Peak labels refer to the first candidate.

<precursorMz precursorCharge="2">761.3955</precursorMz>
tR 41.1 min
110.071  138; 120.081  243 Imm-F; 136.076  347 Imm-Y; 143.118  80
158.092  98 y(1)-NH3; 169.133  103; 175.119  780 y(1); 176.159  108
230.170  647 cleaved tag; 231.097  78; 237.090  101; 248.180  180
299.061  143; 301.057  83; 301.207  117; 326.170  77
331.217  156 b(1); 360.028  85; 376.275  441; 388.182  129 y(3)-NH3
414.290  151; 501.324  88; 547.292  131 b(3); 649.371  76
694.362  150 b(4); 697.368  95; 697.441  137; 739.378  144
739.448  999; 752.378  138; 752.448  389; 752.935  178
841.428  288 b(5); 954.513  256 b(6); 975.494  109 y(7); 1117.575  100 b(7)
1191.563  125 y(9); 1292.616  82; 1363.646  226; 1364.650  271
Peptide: [+229.1629]-TSEFFLYTER (confidence 99%)
Chemical formula: C68[13C]4H105N14[15N]O21
Precursor error: +3.3 ppm
Bond coverage: 7 of 9

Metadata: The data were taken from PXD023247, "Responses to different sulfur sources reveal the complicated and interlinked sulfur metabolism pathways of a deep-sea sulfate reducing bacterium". Origin (species): Oceanidesulfovibrio marinus. Recorded for this sample: run type: fraction series; strain: CS1; material: cells. enzyme=trypsin. Acquisition: HCD on Q Exactive Plus.